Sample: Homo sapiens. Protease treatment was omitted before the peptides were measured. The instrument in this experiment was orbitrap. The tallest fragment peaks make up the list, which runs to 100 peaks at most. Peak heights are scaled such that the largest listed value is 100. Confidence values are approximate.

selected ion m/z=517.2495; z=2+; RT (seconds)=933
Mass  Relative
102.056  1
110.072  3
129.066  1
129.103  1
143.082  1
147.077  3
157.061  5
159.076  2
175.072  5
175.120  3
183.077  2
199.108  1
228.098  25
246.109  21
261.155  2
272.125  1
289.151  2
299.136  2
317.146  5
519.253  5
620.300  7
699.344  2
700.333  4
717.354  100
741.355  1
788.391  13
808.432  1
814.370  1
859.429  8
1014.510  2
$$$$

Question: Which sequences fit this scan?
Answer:
* SSAAPTSQER (prob. 99%)

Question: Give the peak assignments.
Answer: 102.056 is immonium E, 143.082 is int(AA), 147.077 is a2, 157.061 is b2-H2O, 159.076 is int(SA), 175.072 is b2, 175.120 is y1, 199.108 is int(PT), 228.098 is b3-H2O, 246.109 is b3, 289.151 is a4, 299.136 is b4-H2O, 317.146 is b4, 519.253 is y4, 620.300 is y5, 699.344 is y6-H2O, 700.333 is y6-NH3, 717.354 is y6, 788.391 is y7, 859.429 is y8

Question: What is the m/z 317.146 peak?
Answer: m/z 317.146 represents b4, namely the first 4 residues (SSAA), charge 1+.

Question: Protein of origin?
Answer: Homeodomain-interacting protein kinase 1 (HIPK1, Q86Z02), residues 1052 to 1061.

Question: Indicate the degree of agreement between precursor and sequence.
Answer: +0.8 ppm, based on a calculated m/z of 517.2491.